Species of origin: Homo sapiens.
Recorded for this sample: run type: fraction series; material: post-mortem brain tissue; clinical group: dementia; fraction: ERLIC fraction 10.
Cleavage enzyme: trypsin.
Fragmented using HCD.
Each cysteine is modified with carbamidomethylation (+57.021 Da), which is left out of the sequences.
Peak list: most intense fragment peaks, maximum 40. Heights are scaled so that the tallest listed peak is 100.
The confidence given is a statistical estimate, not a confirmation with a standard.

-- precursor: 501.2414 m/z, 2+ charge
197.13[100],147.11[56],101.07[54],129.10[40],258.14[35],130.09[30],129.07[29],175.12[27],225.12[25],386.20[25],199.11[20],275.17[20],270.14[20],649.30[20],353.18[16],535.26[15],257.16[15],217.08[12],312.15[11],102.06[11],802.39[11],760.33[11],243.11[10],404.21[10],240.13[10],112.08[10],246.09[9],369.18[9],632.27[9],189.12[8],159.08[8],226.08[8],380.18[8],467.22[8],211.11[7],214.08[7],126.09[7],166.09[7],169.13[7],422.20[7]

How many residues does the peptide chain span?
8 residues long.

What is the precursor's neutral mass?
1000.468 Da, which is the difference m/z − 1.00728 multiplied by 2.

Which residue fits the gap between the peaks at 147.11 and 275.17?
Spacing 128.06 -> glutamine (Q), residue mass 128.06.

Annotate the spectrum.
147.11 = y1+, 275.17 = y2+, 404.21 = y3+, 535.26 = y4+, 649.30 = y5+, 225.12 = b2+, 353.18 = b3+, 467.22 = b4+, 129.10 = y1-H2O+, 130.09 = y1-NH3+, 257.16 = y2-H2O+, 258.14 = y2-NH3+, 386.20 = y3-H2O+, 632.27 = y5-NH3+, 760.33 = y6-NH3+, 380.18 = y6-H2O++, 197.13 = a2+, 243.11 = internal QN, 246.09 = internal NM, 101.07 = imm Q, 102.06 = imm E

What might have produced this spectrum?
  (-17.03)-QIQNMEQK (firm)

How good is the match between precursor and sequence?
The calculated m/z comes out at 501.2397, for an error of +3.5 ppm.

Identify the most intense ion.
The signal at m/z 197.13 corresponds to a2+, namely the first 2 residues (QI), charge 1+, minus CO.

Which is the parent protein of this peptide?
Cilia- and flagella-associated protein 36 (CFAP36, Q96G28), residues 294 to 301.